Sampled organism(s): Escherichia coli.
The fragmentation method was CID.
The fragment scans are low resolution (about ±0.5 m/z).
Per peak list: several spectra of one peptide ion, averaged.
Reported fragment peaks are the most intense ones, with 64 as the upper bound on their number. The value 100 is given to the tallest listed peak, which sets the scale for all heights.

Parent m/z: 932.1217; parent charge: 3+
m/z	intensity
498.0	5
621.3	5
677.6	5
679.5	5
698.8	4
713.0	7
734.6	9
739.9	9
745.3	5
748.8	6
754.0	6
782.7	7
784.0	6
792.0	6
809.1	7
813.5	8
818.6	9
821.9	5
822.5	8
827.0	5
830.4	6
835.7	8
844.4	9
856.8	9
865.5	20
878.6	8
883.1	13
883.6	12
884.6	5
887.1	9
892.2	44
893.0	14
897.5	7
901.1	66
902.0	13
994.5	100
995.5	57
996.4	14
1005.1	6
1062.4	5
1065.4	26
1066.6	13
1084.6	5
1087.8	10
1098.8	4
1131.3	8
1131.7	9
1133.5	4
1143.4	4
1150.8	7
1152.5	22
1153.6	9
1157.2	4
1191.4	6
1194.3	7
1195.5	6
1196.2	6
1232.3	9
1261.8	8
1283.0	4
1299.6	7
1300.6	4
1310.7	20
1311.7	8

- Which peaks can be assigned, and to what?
  m/z 621.3: y5
m/z 734.6: y6
m/z 897.5: y7
m/z 994.5: y8
m/z 1065.4: y9
m/z 1152.5: y10
m/z 1299.6: y11
m/z 1133.5: y20++
m/z 713.0: b13++
m/z 821.9: b15++
m/z 865.5: b16++
m/z 901.1: b17++
m/z 1087.8: b20++
m/z 1131.3: b21++
m/z 1310.7: b24++
m/z 892.2: b17-H2O++
m/z 995.5: y8 iso1
m/z 1066.6: y9 iso1
m/z 1153.6: y10 iso1
m/z 1300.6: y11 iso1

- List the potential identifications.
  * TEAINANYHAPEIAFSAPYLSEMVR [secure, 99%]

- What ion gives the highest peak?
  The ion y8 gives the peak at m/z 994.5; it corresponds to the last 8 residues (PYLSEMVR), charge 1+.

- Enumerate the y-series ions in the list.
  y5, y6, y7, y8, y9, y10, y11 and y20.

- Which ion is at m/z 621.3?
  m/z 621.3: y5, the last 5 residues (SEMVR), charge 1+.